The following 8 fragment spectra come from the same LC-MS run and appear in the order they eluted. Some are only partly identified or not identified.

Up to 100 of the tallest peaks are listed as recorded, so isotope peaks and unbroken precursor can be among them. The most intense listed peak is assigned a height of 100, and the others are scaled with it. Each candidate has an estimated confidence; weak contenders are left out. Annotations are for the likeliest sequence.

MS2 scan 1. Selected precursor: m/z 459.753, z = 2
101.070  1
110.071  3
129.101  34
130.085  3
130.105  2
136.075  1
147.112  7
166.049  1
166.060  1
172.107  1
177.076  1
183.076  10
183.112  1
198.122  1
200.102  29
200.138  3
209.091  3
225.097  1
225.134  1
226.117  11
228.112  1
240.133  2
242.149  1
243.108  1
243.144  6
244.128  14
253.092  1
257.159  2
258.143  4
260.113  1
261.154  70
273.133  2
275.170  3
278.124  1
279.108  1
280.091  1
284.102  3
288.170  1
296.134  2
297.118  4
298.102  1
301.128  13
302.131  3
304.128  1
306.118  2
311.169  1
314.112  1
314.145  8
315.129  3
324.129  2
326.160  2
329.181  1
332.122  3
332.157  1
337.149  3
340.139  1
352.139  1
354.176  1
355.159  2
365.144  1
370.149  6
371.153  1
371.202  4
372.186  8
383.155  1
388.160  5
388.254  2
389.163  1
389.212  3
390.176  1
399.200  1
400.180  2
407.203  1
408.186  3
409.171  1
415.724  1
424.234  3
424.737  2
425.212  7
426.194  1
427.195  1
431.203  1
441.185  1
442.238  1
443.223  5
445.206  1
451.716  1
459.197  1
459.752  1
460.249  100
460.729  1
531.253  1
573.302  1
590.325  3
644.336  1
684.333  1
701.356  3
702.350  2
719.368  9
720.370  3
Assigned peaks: imm Q 101.070; y(1)-H2O 129.101; y(1)-NH3 130.085; y(1)-H2O 13C 130.105; y(1) 147.112; b(2)-NH3 183.112; b(2) 200.138; y(2)-H2O 257.159; y(2)-NH3 258.143; y(2) 275.170; b(3)-H2O 311.169; b(3) 329.181; y(3) 388.254; y(6)-NH3++ 415.724; y(6)++ 424.234; y(6)++ 13C 424.737; precursor++ 459.752; b(4) 531.253; y(4)-NH3 573.302; y(4) 590.325; b(5) 644.336; y(5)-H2O 701.356; y(5) 719.368; y(5) 13C 720.370
Top candidate: AKEW(ox)IQK
Posterior probability: 0.40

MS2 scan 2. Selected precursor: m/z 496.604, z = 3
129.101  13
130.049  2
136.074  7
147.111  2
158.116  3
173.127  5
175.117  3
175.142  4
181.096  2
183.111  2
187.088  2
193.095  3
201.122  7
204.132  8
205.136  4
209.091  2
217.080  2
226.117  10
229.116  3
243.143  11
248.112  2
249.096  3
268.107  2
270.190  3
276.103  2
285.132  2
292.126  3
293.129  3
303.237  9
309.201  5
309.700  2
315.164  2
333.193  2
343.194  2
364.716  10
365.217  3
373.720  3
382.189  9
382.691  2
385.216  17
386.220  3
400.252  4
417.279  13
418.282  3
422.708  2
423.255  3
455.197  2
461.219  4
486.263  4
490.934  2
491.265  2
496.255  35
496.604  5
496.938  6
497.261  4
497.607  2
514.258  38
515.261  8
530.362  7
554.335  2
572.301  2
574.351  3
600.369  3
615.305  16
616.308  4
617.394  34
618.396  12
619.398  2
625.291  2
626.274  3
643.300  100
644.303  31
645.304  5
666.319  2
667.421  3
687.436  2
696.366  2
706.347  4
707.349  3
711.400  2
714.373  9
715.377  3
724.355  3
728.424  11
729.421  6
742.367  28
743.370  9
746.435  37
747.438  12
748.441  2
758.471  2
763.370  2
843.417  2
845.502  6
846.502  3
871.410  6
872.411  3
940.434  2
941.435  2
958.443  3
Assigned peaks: y(1)-H2O 129.101; y(1) 147.111; internal SI-CO 173.127; internal SI-H2O 183.111; internal SI 201.122; internal ES 217.080; internal ID 229.116; b(2) 270.190; y(2) 303.237; y(5)++ 309.201; y(5)++ 13C 309.700; internal SIN 315.164; y(6)-H2O++ 364.716; y(6)-H2O++ 13C 365.217; y(6)++ 373.720; b(3) 385.216; b(3) 13C 386.220; y(3)-NH3 400.252; y(3) 417.279; y(3) 13C 418.282; y(7)++ 423.255; a(4) 486.263; precursor+++ 496.604; precursor+++ 13C 496.938; b(4) 514.258; b(4) 13C 515.261; y(4) 530.362; y(5)-NH3 600.369; a(5) 615.305; a(5) 13C 616.308; y(5) 617.394; y(5) 13C 618.396; y(5) 13C2 619.398; b(5)-H2O 625.291; b(5)-NH3 626.274; b(5) 643.300; b(5) 13C 644.303; b(5) 13C2 645.304; a(6) 714.373; a(6) 13C 715.377; b(6)-H2O 724.355; y(6)-H2O 728.424; y(6)-H2O 13C 729.421; b(6) 742.367; b(6) 13C 743.370; y(6) 746.435; y(6) 13C 747.438; y(6) 13C2 748.441; a(7) 843.417; y(7) 845.502; y(7) 13C 846.502; b(7) 871.410; b(7) 13C 872.411; b(8)-H2O 940.434; b(8)-H2O 13C 941.435; b(8) 958.443
Top candidate: RIDEEVESINK(me2)K
Posterior probability: 0.70
Also possible: RIDEEVESINKK(me2), probability 0.20

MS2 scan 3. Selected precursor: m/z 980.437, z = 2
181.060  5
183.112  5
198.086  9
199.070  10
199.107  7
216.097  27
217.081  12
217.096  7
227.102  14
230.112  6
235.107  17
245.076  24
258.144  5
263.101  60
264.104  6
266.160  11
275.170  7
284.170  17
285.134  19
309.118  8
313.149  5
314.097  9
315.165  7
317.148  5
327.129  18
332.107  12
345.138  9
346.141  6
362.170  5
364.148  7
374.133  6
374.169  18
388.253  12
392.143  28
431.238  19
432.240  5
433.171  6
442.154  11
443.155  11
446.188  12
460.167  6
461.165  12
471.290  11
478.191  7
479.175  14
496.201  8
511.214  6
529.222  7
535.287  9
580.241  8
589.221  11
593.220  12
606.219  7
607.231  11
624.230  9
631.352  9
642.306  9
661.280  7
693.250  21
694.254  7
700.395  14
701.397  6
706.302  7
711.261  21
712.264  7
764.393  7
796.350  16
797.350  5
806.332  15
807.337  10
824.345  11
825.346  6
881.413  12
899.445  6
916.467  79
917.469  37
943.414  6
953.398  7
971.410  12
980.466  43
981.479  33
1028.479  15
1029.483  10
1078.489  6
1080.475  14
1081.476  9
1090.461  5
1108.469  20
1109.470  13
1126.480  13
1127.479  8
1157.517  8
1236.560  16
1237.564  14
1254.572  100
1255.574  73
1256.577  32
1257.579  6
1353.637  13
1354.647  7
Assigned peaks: a(2) 235.107; b(2) 263.101; b(2) 13C 264.104; y(2)-H2O 266.160; y(2) 284.170; internal DES-H2O 314.097; internal SQV 315.165; internal ESQ-H2O 327.129; internal DES 332.107; internal ESQ 345.138; a(3) 364.148; b(3)-H2O 374.133; internal PEF 374.169; b(3) 392.143; y(3) 431.238; y(3) 13C 432.240; internal DESQ 460.167; b(4)-H2O 461.165; b(4) 479.175; b(5)-H2O 589.221; b(5) 607.231; internal PEFSM(diox) 624.230; y(5) 631.352; b(6) 706.302; internal PEFSM(diox)S 711.261; internal PEFSM(diox)S 13C 712.264; y(7) 881.413; y(8) 1028.479; y(8) 13C 1029.483; y(9) 1157.517; y(10)-H2O 1236.560; y(10)-H2O 13C 1237.564; y(10) 1254.572; y(10) 13C 1255.574; y(10) 13C2 1256.577; y(10) 13C3 1257.579; y(11) 1353.637; y(11) 13C 1354.647
Top candidate: FDESQVPEFSM(diox)SIFHK
Posterior probability: 0.90
PTMs: dioxidation on M11; Theoretical neutral mass: 1958.8720 Da; Share of listed intensity explained: 46%; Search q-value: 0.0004

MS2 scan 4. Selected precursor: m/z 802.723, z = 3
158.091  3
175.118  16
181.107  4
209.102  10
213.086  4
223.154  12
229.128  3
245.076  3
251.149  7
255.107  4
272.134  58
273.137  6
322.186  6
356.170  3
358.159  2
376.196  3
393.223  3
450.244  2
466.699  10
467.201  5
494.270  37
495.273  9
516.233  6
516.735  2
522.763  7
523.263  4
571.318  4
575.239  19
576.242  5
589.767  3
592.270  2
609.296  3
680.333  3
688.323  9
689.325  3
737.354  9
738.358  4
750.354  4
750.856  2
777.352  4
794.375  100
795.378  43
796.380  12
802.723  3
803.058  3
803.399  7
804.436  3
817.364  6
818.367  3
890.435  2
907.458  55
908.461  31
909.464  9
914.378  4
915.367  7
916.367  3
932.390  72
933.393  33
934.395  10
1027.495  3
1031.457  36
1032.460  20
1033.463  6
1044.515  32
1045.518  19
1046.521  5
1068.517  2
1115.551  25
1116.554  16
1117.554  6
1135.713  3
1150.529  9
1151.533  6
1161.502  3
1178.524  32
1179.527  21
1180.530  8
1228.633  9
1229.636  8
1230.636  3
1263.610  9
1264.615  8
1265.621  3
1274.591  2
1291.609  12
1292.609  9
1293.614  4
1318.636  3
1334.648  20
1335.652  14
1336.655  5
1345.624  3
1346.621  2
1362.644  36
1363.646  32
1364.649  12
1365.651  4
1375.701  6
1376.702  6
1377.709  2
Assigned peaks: y(1)-NH3 158.091; y(1) 175.118; internal AH-CO 181.107; internal AH 209.102; internal HI-CO 223.154; y(2)-NH3 229.128; internal ED 245.076; internal HI 251.149; b(2)-NH3 255.107; b(2) 272.134; b(2) 13C 273.137; internal LAH 322.186; internal DLE 358.159; y(3)-NH3 376.196; y(3) 393.223; b(8)++ 466.699; b(8)++ 13C 467.201; y(4) 494.270; y(4) 13C 495.273; b(9)++ 516.233; b(9)++ 13C 516.735; y(10)++ 522.763; y(10)++ 13C 523.263; b(5) 575.239; b(5) 13C 576.242; b(10)++ 589.767; y(5)-NH3 592.270; y(5) 609.296; y(6) 680.333; b(6) 688.323; b(6) 13C 689.325; y(7) 737.354; y(7) 13C 738.358; b(13)++ 750.354; b(13)++ 13C 750.856; y(8)-NH3 777.352; y(8) 794.375; y(8) 13C 795.378; y(8) 13C2 796.380; precursor+++ 802.723; precursor+++ 13C 803.058; precursor+++ 13C2 803.399; b(7) 817.364; b(7) 13C 818.367; y(9)-NH3 890.435; y(9) 907.458; y(9) 13C 908.461; y(9) 13C2 909.464; b(8)-H2O 914.378; b(8)-NH3 915.367; b(8)-NH3 13C 916.367; b(8) 932.390; b(8) 13C 933.393; b(8) 13C2 934.395; y(10)-NH3 1027.495; b(9) 1031.457; b(9) 13C 1032.460; b(9) 13C2 1033.463; y(10) 1044.515; y(10) 13C 1045.518; y(10) 13C2 1046.521; y(11) 1115.551; y(11) 13C 1116.554; y(11) 13C2 1117.554; a(10) 1150.529; a(10) 13C 1151.533; b(10)-NH3 1161.502; b(10) 1178.524; b(10) 13C 1179.527; b(10) 13C2 1180.530; y(12) 1228.633; y(12) 13C 1229.636; y(12) 13C2 1230.636; a(11) 1263.610; a(11) 13C 1264.615; a(11) 13C2 1265.621; b(11)-NH3 1274.591; b(11) 1291.609; b(11) 13C 1292.609; b(11) 13C2 1293.614; a(12) 1334.648; a(12) 13C 1335.652; a(12) 13C2 1336.655; b(12)-NH3 1345.624; b(12)-NH3 13C 1346.621; b(12) 1362.644; b(12) 13C 1363.646; b(12) 13C2 1364.649; b(12) 13C3 1365.651; y(13) 1375.701; y(13) 13C 1376.702; y(13) 13C2 1377.709
Top candidate: RN(deam)STDLEDVFLAHIGGADTFAR
Posterior probability: 0.90
PTMs: deamidation on N2; Theoretical neutral mass: 2405.1612 Da; Share of listed intensity explained: 98%

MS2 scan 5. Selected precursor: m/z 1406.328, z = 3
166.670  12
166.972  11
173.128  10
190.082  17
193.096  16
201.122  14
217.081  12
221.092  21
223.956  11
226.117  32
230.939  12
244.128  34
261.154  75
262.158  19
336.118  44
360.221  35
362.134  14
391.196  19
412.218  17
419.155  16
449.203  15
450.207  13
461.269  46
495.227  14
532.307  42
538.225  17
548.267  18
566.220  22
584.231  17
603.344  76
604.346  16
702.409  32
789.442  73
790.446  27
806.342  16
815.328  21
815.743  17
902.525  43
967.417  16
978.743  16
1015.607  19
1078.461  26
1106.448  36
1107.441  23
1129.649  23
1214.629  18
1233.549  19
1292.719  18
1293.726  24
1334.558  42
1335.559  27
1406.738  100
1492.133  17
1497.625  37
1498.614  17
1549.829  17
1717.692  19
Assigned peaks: internal VT-CO 173.128; a(2) 193.096; internal VT 201.122; internal DT 217.081; b(2) 221.092; y(2)-NH3 244.128; y(2) 261.154; y(2) 13C 262.158; b(3) 336.118; y(3) 360.221; internal YNL 391.196; b(4)-H2O 419.155; internal N(deam)GYI 449.203; y(4) 461.269; y(5) 532.307; b(5)-H2O 566.220; b(5) 584.231; y(6) 603.344; y(6) 13C 604.346; y(7) 702.409; y(8) 789.442; y(8) 13C 790.446; y(9) 902.525; y(10) 1015.607; b(10) 1106.448; y(11) 1129.649; y(12) 1292.719; y(12) 13C 1293.726; b(12) 1334.558; b(12) 13C 1335.559; b(13) 1497.625; b(15) 1717.692
Top candidate: GYDTFVNDGHVEYYGVN(deam)GYIVTSDEKYNLISVAATVNK at M+1
Posterior probability: 0.90
PTMs: deamidation on N17; Theoretical neutral mass: 4214.9961 Da; Share of listed intensity explained: 65%

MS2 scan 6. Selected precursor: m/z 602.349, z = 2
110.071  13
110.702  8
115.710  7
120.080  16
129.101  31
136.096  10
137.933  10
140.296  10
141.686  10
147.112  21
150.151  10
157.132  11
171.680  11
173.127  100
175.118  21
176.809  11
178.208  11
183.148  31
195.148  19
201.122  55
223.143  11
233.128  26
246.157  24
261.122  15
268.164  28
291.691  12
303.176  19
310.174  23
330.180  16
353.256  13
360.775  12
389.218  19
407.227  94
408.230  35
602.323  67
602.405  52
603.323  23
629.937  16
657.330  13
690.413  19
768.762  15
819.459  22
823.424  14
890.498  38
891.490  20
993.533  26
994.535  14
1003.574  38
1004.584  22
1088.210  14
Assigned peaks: imm F 120.080; y(1)-H2O 129.101; y(1) 147.112; a(2) 173.127; b(2) 201.122; internal P(ox)F-CO 233.128; internal P(ox)F 261.122; y(3)-H2O 389.218; y(3) 407.227; y(3) 13C 408.230; y(6) 690.413; y(7) 819.459; y(8) 890.498; y(9) 1003.574; y(9) 13C 1004.584
Top candidate: SLLAELGLP(ox)FK
Posterior probability: 0.65

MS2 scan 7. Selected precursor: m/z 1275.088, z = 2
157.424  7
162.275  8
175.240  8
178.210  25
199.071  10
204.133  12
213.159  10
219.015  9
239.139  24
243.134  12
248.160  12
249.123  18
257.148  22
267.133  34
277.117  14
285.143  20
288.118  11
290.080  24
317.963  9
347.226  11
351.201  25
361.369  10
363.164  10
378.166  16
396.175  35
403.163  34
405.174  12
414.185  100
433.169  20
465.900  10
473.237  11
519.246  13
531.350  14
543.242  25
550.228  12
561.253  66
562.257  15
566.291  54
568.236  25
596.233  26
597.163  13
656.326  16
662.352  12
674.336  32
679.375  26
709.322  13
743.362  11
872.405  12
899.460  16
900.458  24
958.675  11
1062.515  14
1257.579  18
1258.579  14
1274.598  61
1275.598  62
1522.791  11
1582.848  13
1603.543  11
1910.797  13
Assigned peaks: y(2) 204.133; internal IE 243.134; internal EF-CO 249.123; a(2) 257.148; b(2)-H2O 267.133; internal EF 277.117; b(2) 285.143; internal C(cam)E 290.080; y(3) 351.201; internal TNF 363.164; b(3)-H2O 396.175; internal LC(cam)E 403.163; b(3) 414.185; internal PDYG 433.169; b(4)-H2O 543.242; internal EFLC(cam) 550.228; b(4) 561.253; b(4) 13C 562.257; y(5) 566.291; internal PDYGY 596.233; b(5)-H2O 656.326; y(6)-NH3 662.352; b(5) 674.336; y(6) 679.375; y(8) 899.460; y(9) 1062.515; b(10)-H2O 1257.579; b(10)-H2O 13C 1258.579
Top candidate: (ac)-EIEFLC(cam)EIAQPDYGYITNFGK
Posterior probability: 0.85
PTMs: acetylation on the N-terminus and carbamidomethylation on C6; Theoretical neutral mass: 2548.1832 Da; Share of listed intensity explained: 59%; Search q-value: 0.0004

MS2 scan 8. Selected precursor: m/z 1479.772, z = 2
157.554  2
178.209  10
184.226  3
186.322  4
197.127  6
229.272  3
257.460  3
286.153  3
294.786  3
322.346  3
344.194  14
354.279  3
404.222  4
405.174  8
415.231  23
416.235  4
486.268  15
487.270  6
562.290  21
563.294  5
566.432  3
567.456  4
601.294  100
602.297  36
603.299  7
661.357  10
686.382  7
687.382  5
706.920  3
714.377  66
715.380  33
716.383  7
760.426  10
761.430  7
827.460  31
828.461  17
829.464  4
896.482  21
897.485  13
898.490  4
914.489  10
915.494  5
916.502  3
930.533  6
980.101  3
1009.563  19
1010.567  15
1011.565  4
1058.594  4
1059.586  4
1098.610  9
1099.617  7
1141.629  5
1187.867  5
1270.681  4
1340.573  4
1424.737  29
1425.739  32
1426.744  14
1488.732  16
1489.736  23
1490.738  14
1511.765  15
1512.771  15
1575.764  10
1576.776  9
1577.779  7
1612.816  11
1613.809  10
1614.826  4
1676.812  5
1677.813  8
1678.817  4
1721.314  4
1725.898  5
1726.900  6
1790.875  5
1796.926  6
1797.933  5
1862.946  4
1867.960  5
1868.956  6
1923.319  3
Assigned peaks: b(2) 197.127; b(3) 344.194; y(3) 404.222; internal FAAD 405.174; b(4) 415.231; b(4) 13C 416.235; b(5) 486.268; b(5) 13C 487.270; y(5) 562.290; y(5) 13C 563.294; b(6) 601.294; b(6) 13C 602.297; b(6) 13C2 603.299; y(6) 661.357; a(7) 686.382; a(7) 13C 687.382; b(7) 714.377; b(7) 13C 715.380; b(7) 13C2 716.383; y(7) 760.426; y(7) 13C 761.430; b(8) 827.460; b(8) 13C 828.461; b(8) 13C2 829.464; b(9)-H2O 896.482; b(9)-H2O 13C 897.485; b(9)-H2O 13C2 898.490; b(9) 914.489; b(9) 13C 915.494; b(9) 13C2 916.502; y(9) 930.533; b(10)-H2O 1009.563; b(10)-H2O 13C 1010.567; b(10)-H2O 13C2 1011.565; y(11) 1058.594; b(11) 1098.610; b(11) 13C 1099.617; y(12)-CH4SO 1141.629; y(15)-CH4SO 1424.737; y(15)-CH4SO 13C 1425.739; y(15)-CH4SO 13C2 1426.744; y(15) 1488.732; y(15) 13C 1489.736; y(15) 13C2 1490.738; y(16)-CH4SO 1511.765; y(16)-CH4SO 13C 1512.771; y(16) 1575.764; y(16) 13C 1576.776; y(16) 13C2 1577.779; y(17)-CH4SO 1612.816; y(17)-CH4SO 13C 1613.809; y(17)-CH4SO 13C2 1614.826; y(17) 1676.812; y(17) 13C 1677.813; y(17) 13C2 1678.817; y(18)-CH4SO 1725.898; y(18)-CH4SO 13C 1726.900; y(19)-CH4SO 1796.926; y(19)-CH4SO 13C 1797.933
Top candidate: (+26)-VAFAADILSLAALTSPGEM(ox)GAAVVVGTTQR
Posterior probability: 0.70
Also possible: (+26)-VAFAADILSLAALTSP(ox)GEMGAAVVVGTTQR, probability 0.15

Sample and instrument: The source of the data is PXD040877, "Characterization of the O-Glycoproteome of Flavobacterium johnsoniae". The sample under study is from Flavobacterium johnsoniae UW101. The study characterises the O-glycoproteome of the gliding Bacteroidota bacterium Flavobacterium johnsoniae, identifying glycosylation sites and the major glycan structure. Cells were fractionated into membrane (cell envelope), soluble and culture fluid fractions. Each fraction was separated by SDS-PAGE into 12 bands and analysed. Recorded for this sample: strain: UW101; material: soluble fraction; extract: SDS-PAGE gel bands, trypsin digest. For digestion, trypsin was used. Instrument: Orbitrap Fusion Lumos.